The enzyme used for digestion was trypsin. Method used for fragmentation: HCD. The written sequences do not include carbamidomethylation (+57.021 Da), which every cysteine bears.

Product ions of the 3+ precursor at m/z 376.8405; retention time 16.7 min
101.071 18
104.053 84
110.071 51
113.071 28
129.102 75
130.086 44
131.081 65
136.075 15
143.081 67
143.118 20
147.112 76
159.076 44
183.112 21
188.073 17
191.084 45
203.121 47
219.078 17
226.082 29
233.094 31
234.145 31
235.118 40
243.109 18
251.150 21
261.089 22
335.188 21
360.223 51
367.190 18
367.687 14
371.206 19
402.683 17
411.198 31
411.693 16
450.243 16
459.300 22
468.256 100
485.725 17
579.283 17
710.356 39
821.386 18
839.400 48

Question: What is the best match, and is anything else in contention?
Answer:
* ASMENQPHSK (confidence 99%)

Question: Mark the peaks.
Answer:
- y1, 147.112
- y2, 234.145
- y3, 371.206
- y4, 468.256
- y6, 710.356
- y7, 839.400
- y8 2+, 485.725
- b2, 159.076
- y1-H2O, 129.102
- y1-NH3, 130.086
- y4-H2O, 450.243
- y5-NH3, 579.283
- y7-H2O, 821.386
- y7-H2O 2+, 411.198
- y7-NH3 2+, 411.693
- a2, 131.081
- int. SM-CO, 191.084
- int. SM, 219.078
- int. ME-CO, 233.094
- int. PH, 235.118
- int. NQ, 243.109
- int. ME, 261.089
- Imm-Q, 101.071
- Imm-M, 104.053
- Imm-H, 110.071

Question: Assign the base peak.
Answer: What appears at m/z 468.256 is y4, namely the last 4 residues (PHSK), charge 1+.